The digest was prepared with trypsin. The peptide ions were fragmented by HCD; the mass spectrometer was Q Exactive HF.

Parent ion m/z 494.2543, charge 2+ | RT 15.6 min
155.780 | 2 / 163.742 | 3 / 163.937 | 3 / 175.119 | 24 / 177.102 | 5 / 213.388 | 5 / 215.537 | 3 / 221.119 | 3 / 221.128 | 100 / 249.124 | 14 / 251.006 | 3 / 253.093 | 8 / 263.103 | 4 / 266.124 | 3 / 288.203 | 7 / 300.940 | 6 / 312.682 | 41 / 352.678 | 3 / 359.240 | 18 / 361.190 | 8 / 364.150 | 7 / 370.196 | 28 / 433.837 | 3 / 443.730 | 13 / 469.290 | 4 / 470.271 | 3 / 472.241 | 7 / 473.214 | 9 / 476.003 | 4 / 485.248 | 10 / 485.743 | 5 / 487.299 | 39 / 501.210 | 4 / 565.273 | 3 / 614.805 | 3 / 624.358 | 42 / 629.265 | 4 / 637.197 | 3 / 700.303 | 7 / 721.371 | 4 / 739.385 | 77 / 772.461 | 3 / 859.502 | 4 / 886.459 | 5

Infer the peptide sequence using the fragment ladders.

Precursor at m/z 494.2543 and 2+, hence neutral mass 986.494 Da.

y ions: C-terminus first, starting mass water plus a proton (19.018):
y1 175.119: +156.101 = R
y2 288.203: +113.084 = L/I
y3 359.240: +71.037 = A
y4 487.299: +128.059 = Q
y5 624.358: +137.059 = H
y6 739.385: +115.027 = D
y7 886.459: +147.074 = F
Step from the last y ion to MH+: 101.04 = T

b-ion ladder, read starting at the N-terminus, from a single proton (1.007):
b2 249.124: +248.117 = a gap that may be F + T (this step gives no order)
b3 364.150: +115.026 = D
b4 501.210: +137.060 = H
b5 629.265: +128.055 = Q
b6 700.303: +71.038 = A
Remaining mass between the last b ion and MH+ - H2O: 269.19 = a gap that may be L/I + R (this step gives no order)

TFDHQALR matches; calculated mass 986.493 Da. The mass differences alone cannot distinguish L from I.

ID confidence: 99%
Annotation:
- y1, 175.119
- a2, 221.128
- b2, 249.124
- internal-DH, 253.093
- internal-FD, 263.103
- internal-HQ, 266.124
- y2, 288.203
- y5++, 312.682
- y3, 359.240
- y6-H2O++, 361.190
- b3, 364.150
- y6++, 370.196
- y7++, 443.730
- y4-H2O, 469.290
- y4-NH3, 470.271
- a4, 473.214
- prec-H2O++, 485.248
- prec-NH3++, 485.743
- y4, 487.299
- b4, 501.210
- y5, 624.358
- b5, 629.265
- b6, 700.303
- y6-H2O, 721.371
- y6, 739.385
- y7, 886.459